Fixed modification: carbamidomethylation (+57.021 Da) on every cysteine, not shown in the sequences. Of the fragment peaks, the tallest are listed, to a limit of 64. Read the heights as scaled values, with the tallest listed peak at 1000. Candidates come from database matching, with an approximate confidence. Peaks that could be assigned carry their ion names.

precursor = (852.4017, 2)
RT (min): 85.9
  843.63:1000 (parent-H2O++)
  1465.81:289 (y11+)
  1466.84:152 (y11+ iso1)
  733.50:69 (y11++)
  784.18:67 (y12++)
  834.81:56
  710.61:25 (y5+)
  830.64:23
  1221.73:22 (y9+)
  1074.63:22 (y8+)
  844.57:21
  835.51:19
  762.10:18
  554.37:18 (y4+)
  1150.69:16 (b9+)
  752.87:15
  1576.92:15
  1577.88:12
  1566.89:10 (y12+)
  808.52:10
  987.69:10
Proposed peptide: HTPFFSNYRPQFY, confident, 99%
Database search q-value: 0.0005
Protein's organism: Bacillus subtilis
Neutral mass: 1702.789 Da

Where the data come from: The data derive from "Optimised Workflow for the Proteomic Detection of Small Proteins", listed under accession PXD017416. Sample organism: Bacillus subtilis subsp. subtilis str. 168. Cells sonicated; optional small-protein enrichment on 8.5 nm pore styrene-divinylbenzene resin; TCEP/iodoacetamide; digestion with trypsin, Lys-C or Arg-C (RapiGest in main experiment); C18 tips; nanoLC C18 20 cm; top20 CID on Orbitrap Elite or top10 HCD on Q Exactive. Sample conditions: strain: 168 trp+; material: cells; extract: trypsin digest; method: LTQ Orbitrap Elite, CID. Proteins were cut into peptides with trypsin. Fragmented using CID. MS2 resolution: low (0.5 m/z tolerance).